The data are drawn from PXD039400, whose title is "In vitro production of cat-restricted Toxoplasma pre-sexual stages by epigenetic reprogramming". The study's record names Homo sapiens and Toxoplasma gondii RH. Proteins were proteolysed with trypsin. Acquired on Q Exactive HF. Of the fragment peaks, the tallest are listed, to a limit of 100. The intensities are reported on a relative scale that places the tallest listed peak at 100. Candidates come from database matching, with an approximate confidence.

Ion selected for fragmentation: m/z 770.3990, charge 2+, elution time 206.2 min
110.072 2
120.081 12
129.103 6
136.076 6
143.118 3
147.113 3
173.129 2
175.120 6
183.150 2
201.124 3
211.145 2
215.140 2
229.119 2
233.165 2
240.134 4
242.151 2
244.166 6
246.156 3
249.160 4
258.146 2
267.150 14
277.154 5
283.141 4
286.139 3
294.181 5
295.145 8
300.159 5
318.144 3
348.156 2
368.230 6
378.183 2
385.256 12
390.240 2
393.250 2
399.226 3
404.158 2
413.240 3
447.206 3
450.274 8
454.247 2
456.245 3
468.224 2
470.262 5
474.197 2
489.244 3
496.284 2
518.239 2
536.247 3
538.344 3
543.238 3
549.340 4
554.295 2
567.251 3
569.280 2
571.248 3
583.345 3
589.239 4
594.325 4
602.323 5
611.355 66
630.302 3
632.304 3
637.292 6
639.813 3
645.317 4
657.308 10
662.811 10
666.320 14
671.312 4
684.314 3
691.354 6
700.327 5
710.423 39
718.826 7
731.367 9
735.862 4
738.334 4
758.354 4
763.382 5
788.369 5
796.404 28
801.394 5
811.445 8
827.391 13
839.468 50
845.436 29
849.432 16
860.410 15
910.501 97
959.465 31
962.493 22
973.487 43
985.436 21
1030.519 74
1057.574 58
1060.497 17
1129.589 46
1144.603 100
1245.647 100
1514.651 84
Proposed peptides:
- FFTSFAEVPEPLR, probability 99%
Mods: none; Calculated monoisotopic mass: 1538.7769 Da; From protein: NOL1/NOP2/sun family protein (BN1205_013430, A0A125YK26); Organism: Toxoplasma gondii
Annotated peaks: 120.081 is F immonium | 175.120 is y1 | 183.150 is internal PL-CO | 201.124 is internal EV-CO | 211.145 is internal PL | 229.119 is internal EV | 267.150 is a2 | 295.145 is b2 | 300.159 is internal AEV | 348.156 is internal FAE | 368.230 is y3-NH3 | 378.183 is b3-H2O | 385.256 is y3 | 496.284 is y4-H2O | 594.325 is y5-NH3 | 611.355 is y5 | 630.302 is b5 | 710.423 is y6 | 839.468 is y7 | 910.501 is y8 | 1057.574 is y9 | 1144.603 is y10 | 1245.647 is y11